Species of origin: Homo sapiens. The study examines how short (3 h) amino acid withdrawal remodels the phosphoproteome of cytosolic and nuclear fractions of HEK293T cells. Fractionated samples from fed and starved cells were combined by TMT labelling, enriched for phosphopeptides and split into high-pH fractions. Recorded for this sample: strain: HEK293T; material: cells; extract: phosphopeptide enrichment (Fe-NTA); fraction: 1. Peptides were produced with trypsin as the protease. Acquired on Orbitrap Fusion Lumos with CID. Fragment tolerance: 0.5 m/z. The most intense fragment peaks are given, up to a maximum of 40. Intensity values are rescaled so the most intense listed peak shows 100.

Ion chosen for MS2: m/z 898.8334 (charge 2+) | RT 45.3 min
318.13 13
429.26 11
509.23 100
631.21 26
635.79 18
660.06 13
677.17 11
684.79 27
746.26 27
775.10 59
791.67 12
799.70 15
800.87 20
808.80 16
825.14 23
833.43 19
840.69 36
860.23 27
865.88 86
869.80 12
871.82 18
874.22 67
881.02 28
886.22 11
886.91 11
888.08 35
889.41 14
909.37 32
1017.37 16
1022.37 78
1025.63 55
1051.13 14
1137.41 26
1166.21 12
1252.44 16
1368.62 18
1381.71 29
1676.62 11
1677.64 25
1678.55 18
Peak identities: 660.06 is y(5) | 775.10 is y(6) +D | 888.08 is y(7) +L | 1051.13 is y(8) +Y | 1166.21 is y(9) +D | 631.21 is b(4) | 746.26 is b(5) +D | 909.37 is b(6) +Y | 1022.37 is b(7) +L | 1137.41 is b(8) +D | 1252.44 is b(9) +D | 318.13 is y(3)-H3PO4 | 677.17 is y(6)-H3PO4
Suggested sequence: (tmt)-SNAEDYLDDEDS(ph)D
Probability: 0.99
Could also be: none
Mods: a TMT 6/10/11-plex tag on the N-terminus and phosphorylation on S12
Molecular formula: C66[13C]4H103N15[15N]O37P
Intensity explained: 33%
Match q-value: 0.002
Measured neutral mass: 1795.652 Da
Residues whose order the peaks leave open: S1-E4, E10-D13